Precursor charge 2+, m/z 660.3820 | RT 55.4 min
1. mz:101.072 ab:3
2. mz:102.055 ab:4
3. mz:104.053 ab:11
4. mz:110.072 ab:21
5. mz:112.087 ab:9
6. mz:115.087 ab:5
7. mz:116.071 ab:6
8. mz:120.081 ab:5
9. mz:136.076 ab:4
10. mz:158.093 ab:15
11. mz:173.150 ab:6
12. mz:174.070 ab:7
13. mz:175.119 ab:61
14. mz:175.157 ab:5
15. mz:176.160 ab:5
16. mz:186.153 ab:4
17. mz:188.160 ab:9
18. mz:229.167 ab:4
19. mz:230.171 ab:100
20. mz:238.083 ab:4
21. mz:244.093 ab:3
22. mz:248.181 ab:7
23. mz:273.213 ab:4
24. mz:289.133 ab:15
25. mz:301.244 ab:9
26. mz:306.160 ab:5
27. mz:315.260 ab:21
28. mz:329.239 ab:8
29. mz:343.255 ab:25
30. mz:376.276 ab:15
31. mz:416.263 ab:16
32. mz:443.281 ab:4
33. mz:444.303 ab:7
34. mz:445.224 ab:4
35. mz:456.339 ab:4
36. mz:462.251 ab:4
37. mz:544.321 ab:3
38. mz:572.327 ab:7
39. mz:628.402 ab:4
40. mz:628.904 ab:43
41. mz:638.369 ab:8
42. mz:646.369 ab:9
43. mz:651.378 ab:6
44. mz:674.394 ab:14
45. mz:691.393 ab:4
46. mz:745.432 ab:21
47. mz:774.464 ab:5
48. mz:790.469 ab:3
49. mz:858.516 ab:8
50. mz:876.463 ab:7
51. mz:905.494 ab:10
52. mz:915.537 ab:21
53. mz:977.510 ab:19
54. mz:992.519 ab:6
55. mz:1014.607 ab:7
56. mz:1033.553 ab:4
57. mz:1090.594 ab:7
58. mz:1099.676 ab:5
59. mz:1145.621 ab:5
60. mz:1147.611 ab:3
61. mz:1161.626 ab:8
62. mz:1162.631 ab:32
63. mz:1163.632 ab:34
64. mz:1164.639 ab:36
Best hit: (+229.16)-LTTEVMQLR (98%)
Mods: a TMT 6/10/11-plex tag on the N-terminus; Calculated mass: 1318.7482 Da; Stretches of unproven order: T3-E4, V5-M6, Q7-L8
Peak annotations:
175.119 y1
416.263 y3
646.369 y5
876.463 y7
977.510 y8
343.255 b1
444.303 b2
674.394 b4
158.093 y1-NH3
315.260 a1
651.378 prec-H2O²⁺
101.072 Imm-Q
102.055 Imm-E
104.053 Imm-M
112.087 Imm-R-NH3
230.171 tag ion
Probably co-isolated: (+229.16)-VNFTVDQIR, 2+, precursor 660.88. Ions: b2 443.281, b5 790.469, b6 905.494, y8 992.519, b7 1033.553

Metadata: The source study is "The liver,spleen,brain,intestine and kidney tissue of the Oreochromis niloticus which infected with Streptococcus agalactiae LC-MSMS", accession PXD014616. Organism: Oreochromis niloticus niloticus. Recorded for this sample: fraction: 5. The protease here was trypsin. Run on Q Exactive, fragmented with HCD.